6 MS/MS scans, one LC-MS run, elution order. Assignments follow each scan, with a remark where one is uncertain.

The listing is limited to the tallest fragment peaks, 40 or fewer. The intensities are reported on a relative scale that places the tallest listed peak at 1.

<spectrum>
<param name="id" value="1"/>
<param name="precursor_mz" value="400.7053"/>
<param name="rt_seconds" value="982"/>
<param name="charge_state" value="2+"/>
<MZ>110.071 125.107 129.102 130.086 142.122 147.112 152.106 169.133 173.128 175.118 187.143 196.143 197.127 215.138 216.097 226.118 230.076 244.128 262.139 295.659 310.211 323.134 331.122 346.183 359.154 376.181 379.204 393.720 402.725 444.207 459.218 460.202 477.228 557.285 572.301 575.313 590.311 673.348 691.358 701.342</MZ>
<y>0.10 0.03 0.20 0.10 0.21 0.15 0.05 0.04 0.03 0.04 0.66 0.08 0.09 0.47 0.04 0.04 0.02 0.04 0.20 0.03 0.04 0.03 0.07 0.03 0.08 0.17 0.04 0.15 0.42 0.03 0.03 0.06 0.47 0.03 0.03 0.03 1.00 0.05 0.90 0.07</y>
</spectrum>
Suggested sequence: none found

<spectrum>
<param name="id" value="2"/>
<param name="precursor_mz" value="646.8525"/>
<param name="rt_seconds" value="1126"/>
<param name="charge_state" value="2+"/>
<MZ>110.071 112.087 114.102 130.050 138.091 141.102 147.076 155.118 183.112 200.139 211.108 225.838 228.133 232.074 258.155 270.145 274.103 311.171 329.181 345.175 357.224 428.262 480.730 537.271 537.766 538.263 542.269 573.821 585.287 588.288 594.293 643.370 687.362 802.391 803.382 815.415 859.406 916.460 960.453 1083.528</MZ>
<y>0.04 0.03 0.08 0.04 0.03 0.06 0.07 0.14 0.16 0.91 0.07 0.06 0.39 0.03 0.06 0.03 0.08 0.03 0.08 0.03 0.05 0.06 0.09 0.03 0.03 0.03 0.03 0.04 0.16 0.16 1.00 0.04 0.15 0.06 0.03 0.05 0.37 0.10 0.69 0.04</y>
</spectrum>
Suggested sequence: not identified

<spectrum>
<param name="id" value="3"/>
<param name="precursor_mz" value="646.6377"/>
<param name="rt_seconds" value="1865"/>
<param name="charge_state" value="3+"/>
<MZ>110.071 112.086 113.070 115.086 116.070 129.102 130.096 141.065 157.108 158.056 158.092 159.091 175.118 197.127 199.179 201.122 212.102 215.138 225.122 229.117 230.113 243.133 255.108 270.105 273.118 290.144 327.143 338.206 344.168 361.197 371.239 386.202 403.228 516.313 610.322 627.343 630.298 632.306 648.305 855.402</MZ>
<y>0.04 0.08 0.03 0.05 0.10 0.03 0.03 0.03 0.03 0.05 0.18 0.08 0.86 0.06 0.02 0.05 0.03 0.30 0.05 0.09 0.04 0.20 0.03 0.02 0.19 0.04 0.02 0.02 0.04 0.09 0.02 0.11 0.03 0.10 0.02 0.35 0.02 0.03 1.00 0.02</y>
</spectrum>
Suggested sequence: no reliable match

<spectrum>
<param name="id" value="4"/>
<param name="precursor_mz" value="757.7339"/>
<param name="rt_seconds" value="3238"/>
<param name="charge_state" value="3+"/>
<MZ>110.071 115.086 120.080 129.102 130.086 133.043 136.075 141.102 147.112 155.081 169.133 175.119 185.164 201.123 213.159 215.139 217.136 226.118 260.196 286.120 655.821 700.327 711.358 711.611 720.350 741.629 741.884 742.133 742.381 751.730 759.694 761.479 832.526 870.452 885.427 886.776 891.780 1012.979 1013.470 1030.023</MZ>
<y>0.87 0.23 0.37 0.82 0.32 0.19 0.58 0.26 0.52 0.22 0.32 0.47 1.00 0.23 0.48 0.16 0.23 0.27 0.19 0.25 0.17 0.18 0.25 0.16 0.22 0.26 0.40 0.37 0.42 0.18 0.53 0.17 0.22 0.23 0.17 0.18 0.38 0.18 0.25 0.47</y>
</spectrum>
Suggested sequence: IVASSH(+57.02)DHGYTTLATSVTLLK [0.15]; or IVASSHDH(+57.02)GYTTLATSVTLLK [0.15]
The peaks do not settle the modification site.
Matched peaks for the first candidate:
185.164 a2+
110.071 immonium H
129.102 y1-H2O+
136.075 immonium Y
147.112 y1+
213.159 b2+
1030.023 y19++
130.086 y1-NH3+
720.350 b13++
260.196 y2+
751.730 p-H2O+++
761.479 y7+

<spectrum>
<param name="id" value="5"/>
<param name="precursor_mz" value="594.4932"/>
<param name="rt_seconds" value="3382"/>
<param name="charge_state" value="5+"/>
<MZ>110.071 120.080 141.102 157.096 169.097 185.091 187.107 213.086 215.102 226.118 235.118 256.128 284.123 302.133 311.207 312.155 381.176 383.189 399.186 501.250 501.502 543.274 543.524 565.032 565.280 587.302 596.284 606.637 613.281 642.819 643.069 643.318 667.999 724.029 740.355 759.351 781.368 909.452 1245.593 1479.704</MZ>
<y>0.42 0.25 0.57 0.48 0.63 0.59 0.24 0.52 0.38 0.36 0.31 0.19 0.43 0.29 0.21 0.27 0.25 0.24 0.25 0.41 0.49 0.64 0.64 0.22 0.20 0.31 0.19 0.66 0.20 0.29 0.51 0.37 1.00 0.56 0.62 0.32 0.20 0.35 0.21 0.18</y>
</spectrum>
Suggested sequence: VDSVPDVSPAPSPAGIPHGSQTIGN(+0.98)HFQR [0.85]
Matched peaks:
667.999 y19+++
606.637 y17+++
169.097 internal-PA
740.355 y13++
185.091 internal-SP
141.102 internal-PA-CO
724.029 y21+++
213.086 internal-PD
157.096 internal-SP-CO
284.123 b3-H2O+
110.071 immonium H
215.102 b2+
226.118 internal-PAG
909.452 y17++
759.351 y6+
587.302 y4+
235.118 internal-PH
302.133 b3+
312.155 internal-VPD
399.186 internal-DSVP
120.080 immonium F
383.189 b4-H2O+
187.107 a2+
1245.593 y11+
613.281 b6+
781.368 b8-H2O+
256.128 internal-SPA
1479.704 y13+

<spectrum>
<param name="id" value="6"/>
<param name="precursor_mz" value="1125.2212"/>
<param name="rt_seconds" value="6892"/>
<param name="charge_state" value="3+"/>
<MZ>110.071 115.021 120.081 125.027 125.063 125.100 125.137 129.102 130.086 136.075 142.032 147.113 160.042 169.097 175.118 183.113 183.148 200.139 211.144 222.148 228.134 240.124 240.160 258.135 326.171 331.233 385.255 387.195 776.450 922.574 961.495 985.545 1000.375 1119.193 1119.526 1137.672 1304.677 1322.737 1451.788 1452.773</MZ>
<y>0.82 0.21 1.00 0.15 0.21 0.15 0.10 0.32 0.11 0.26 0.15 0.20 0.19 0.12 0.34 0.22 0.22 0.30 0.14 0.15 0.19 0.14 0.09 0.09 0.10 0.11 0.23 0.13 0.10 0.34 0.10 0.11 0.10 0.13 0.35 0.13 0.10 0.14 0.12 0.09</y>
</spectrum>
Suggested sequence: no reliable match

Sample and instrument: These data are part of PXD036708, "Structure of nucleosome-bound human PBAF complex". The origin of the sample is Homo sapiens. Digest: trypsin. For these measurements the instrument was Q Exactive and fragmentation was done by HCD.